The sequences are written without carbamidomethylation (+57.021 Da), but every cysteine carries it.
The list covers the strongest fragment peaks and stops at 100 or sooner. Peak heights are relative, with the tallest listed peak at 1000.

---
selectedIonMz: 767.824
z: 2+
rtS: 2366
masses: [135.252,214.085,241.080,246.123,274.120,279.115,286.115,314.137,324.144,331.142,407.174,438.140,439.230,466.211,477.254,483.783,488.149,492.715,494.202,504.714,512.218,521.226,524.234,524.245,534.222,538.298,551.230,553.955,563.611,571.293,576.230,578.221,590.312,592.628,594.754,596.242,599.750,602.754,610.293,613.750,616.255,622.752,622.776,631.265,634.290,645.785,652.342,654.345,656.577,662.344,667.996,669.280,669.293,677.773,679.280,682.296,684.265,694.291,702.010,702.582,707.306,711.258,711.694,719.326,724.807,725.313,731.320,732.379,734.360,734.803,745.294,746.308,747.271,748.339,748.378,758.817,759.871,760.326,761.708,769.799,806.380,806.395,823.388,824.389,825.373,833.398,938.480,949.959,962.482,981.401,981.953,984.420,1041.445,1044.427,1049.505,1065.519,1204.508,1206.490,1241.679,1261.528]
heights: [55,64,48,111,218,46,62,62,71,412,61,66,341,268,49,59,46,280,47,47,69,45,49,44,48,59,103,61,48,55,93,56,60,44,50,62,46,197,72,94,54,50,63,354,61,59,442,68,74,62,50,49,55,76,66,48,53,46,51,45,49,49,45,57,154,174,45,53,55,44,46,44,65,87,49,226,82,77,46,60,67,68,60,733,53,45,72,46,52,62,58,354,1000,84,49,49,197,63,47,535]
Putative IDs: {"SWGYGCGDGGVYTR": 0.99}
PTMs: only the fixed ones
Elemental formula: C66H91N19O22S
Share of listed intensity explained: 58%
Termini: one end was not made by the enzyme
Order taken from the database: S1-W2, G7-D8, Y12-R14
Annotated peaks: {"a2": 246.123, "b2": 274.120, "b3": 331.142, "internal WGY": 407.174, "y3": 439.230, "a4": 466.211, "y9++": 492.715, "b4": 494.202, "y10-H2O++": 512.218, "y10++": 521.226, "y4": 538.298, "b5": 551.230, "y11++": 602.754, "y12-NH3++": 622.752, "y12++": 631.265, "y6": 652.342, "b6": 711.258, "p-H2O++": 758.817, "y8-H2O": 806.380, "y8": 824.389, "y9": 984.420, "y10": 1041.445, "y11": 1204.508, "y12": 1261.528}

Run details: Species sampled: Adineta vaga. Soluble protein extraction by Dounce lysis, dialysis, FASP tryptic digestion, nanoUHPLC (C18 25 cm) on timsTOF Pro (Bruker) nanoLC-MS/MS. Sample details: material: whole animal soluble protein extract. The protease used was trypsin. Which instrument? timsTOF Pro.